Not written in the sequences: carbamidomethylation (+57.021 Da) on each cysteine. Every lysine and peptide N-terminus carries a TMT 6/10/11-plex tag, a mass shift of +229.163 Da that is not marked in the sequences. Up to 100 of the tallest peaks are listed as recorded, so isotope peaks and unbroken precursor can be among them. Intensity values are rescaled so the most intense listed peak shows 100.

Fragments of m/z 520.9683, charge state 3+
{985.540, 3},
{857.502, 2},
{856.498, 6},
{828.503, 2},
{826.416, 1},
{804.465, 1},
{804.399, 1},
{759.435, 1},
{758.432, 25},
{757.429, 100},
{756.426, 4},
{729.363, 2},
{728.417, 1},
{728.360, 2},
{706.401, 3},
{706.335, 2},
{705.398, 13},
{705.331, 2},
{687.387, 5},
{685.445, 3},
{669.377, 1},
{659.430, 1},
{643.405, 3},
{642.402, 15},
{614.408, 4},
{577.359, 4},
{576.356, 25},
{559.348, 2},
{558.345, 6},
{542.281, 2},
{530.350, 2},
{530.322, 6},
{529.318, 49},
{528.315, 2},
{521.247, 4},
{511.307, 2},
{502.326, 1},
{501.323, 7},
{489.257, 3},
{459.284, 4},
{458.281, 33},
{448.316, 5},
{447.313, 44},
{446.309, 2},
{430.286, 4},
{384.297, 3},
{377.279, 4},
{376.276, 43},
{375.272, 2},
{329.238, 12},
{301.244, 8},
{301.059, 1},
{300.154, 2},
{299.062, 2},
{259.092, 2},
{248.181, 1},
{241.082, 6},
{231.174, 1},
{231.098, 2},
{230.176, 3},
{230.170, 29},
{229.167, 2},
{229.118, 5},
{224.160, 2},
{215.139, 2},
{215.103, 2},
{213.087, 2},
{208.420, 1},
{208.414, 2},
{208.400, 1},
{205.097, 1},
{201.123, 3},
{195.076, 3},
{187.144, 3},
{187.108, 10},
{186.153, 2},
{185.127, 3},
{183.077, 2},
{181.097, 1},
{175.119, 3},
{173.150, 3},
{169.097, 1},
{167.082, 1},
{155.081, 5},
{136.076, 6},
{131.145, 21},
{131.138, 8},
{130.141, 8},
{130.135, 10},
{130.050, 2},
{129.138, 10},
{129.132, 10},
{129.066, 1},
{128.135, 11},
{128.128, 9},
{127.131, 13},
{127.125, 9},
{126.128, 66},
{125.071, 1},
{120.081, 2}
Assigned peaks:
y1 +K: 376.276
y2 +A: 447.313
y2 2+: 224.160
y3 +E: 576.356
y4 +E: 705.398
y5 +V: 804.465
b1 +V: 329.238
b2 +E: 458.281
b3 +A: 529.318
b4 +I: 642.402
b5 +D: 757.429
b6 +V: 856.498
b7 +E: 985.540
y3-H2O: 558.345
y4-H2O: 687.387
b3-H2O: 511.307
a1: 301.244
a2: 430.286
a3: 501.323
a4: 614.408
a6: 828.503
internal-AI: 185.127
internal-DV-CO: 187.108
internal-ID-CO: 201.123
internal-DV: 215.103
internal-ID: 229.118
internal-EE-CO: 231.098
internal-EE-H2O: 241.082
internal-EE: 259.092
internal-AID: 300.154
intact tag: 230.170
reporter: 126.128
reporter: 127.125
reporter: 127.131
reporter: 128.128
reporter: 128.135
reporter: 129.132
reporter: 129.138
reporter: 130.135
reporter: 130.141
reporter: 131.138
reporter: 131.145
intact tag M+1: 231.174
y1 M+1: 377.279
y2 M+1: 448.316
b2 M+1: 459.284
a3 M+1: 502.326
b3 M+1: 530.322
y3-H2O M+1: 559.348
y3 M+1: 577.359
b4 M+1: 643.405
y4 M+1: 706.401
b5 M+1: 758.432
b5 M+2: 759.435
b6 M+1: 857.502
Suggested sequence: VEAIDVEEAK
Conf.: 99%
Error: +1.2 ppm | Explained intensity: 87% | From protein: DNA replication licensing factor MCM4 (MCM4, P33991) | Location: 753-762 | Neutral mass: 1559.883 Da

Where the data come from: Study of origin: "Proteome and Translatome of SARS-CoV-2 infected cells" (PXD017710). The sample originates from Homo sapiens. Human cells were infected with SARS-CoV-2 and their proteome and translatome were profiled at 2, 6, 10 and 24 hours after infection. Samples were multiplexed with TMT labelling, with a bridge channel of control sample, and the pooled multiplex was fractionated by high-pH reversed-phase chromatography. The sample: run type: fraction series; material: cells; fraction: 2. Proteins were digested with trypsin. Tandem mass spectra were obtained on Q Exactive HF by means of HCD fragmentation.